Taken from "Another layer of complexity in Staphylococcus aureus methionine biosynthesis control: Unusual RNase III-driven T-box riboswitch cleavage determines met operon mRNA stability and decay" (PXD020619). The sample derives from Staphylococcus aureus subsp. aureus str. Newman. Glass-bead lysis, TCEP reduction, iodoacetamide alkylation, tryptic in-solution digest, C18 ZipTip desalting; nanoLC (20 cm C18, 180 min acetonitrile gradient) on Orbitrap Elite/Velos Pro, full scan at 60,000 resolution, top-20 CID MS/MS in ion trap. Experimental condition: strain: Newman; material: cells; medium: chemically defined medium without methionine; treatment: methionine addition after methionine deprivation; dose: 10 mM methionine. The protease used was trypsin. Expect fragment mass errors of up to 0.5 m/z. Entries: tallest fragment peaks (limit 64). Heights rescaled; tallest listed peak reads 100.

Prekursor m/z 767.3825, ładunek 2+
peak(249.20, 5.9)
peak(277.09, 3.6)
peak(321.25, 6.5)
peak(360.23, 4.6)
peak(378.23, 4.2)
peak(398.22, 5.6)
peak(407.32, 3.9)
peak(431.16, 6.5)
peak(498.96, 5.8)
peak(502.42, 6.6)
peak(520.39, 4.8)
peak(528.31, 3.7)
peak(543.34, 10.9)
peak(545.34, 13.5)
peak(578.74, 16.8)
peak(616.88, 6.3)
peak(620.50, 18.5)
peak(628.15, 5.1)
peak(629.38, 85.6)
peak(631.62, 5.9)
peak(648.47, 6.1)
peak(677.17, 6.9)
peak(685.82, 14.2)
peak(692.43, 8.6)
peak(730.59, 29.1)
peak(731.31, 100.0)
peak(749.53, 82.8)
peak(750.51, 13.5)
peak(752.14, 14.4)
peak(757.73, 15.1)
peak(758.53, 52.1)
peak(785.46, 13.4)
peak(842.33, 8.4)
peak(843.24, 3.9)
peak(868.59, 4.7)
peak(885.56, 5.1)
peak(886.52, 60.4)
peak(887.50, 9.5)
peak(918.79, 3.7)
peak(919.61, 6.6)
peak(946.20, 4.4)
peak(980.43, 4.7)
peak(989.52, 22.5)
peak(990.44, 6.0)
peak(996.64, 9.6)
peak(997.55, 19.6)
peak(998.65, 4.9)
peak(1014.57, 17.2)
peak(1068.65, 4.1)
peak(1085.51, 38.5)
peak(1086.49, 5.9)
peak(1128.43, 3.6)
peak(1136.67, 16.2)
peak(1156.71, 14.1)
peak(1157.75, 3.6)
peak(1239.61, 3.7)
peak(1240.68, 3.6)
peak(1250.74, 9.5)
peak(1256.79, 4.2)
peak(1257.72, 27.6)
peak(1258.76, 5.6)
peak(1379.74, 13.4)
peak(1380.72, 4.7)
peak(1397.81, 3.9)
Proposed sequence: YLTAAQHGFFNEK[Label:13C(6)15N(2)], 99%
Modified residues: a heavy SILAC label on K13
Formula: C65[13C]6H100N16[15N]2O20
Calculated mass: 1532.7503 Da
Share of listed intensity explained: 72%
Bonds covered: 12 of 12
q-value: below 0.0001
Protein: Glutathione peroxidase homolog BsaA (bsaA, P64290)
Residues: 109-121
Organism: Staphylococcus aureus
Residues the ladder does not order: none
Peaks accounted for:
a2 249.20
b2 277.09
b3-H2O 360.23
b3 378.23
y3 398.22
b5-H2O 502.42
b5 520.39
y4-NH3 528.31
y9++ 543.34
y4 545.34
y10++ 578.74
y11-H2O++ or a6 620.50
y11++ 629.38
b6 648.47
y12++ 685.82
y5 692.43
y6 749.53
y6 M+1 750.51
precursor-H2O++ 758.53
b7 785.46
y7-H2O 868.59
y7 886.52
y7 M+1 887.50
b9 989.52
b9 M+1 990.44
y8-H2O 996.64
y8-NH3 997.55
y8-NH3 M+1 998.65
y8 1014.57
y9-NH3 1068.65
y9 1085.51
y9 M+1 1086.49
b10 1136.67
y10 1156.71
y10 M+1 1157.75
y11-H2O 1239.61
b11 1250.74
y11 1257.72
y11 M+1 1258.76
b12 1379.74
b12 M+1 1380.72